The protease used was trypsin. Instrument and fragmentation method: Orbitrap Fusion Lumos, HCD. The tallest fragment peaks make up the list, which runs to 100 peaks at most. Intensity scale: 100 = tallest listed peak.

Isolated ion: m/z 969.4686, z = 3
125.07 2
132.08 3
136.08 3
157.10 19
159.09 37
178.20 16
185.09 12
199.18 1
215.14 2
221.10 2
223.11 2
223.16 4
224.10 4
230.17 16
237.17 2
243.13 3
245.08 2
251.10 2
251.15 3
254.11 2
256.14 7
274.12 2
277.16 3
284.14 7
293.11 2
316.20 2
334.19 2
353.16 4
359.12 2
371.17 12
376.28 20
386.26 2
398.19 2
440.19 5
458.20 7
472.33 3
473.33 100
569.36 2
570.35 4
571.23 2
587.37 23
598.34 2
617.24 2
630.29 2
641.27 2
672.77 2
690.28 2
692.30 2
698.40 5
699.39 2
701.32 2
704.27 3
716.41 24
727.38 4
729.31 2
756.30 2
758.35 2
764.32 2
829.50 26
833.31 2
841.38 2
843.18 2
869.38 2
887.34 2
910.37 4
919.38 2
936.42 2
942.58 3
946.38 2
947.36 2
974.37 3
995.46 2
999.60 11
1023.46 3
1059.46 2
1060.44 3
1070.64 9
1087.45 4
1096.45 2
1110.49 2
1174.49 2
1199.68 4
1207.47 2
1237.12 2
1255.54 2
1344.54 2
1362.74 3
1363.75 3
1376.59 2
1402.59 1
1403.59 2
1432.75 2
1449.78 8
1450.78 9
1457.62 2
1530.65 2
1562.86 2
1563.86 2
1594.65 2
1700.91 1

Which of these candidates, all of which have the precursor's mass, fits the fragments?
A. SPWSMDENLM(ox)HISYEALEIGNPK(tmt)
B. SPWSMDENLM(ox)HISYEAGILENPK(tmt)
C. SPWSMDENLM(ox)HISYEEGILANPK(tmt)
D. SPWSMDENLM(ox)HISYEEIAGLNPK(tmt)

B: SPWSMDENLM(ox)HISYEAGILENPK(tmt).

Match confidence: 98%
Marked peaks: 136.08 (imm Y); 157.10 (a2); 159.09 (imm W); 185.09 (b2); 215.14 (internal-LE-CO); 223.11 (internal-SY-CO); 223.16 (internal-HI-CO); 230.17 (tag ion); 237.17 (y2++); 243.13 (internal-LE); 245.08 (internal-DE); 251.10 (internal-SY); 251.15 (internal-HI); 256.14 (internal-PW-CO); 274.12 (internal-WS); 284.14 (internal-PW); 293.11 (internal-YE); 353.16 (b3-H2O); 359.12 (internal-DEN); 371.17 (b3); 376.28 (y1); 398.19 (internal-LM(ox)H); 440.19 (b4-H2O); 458.20 (b4); 473.33 (y2); 569.36 (y3-H2O); 570.35 (y3-NH3); 571.23 (b5-H2O); 587.37 (y3); 617.24 (internal-PWSMD); 672.77 (b11++); 698.40 (y4-H2O); 699.39 (y4-NH3); 704.27 (b6); 716.41 (y4); 729.31 (b12++); 829.50 (y5); 833.31 (b7); 910.37 (b15-NH3++); 942.58 (y6); 947.36 (b8); 999.60 (y7); 1060.44 (b9); 1070.64 (y8); 1199.68 (y9); 1207.47 (b10); 1344.54 (b11); 1362.74 (y10); 1363.75 (y10 M+1); 1432.75 (y11-NH3); 1449.78 (y11); 1450.78 (y11 M+1); 1457.62 (b12); 1562.86 (y12); 1563.86 (y12 M+1)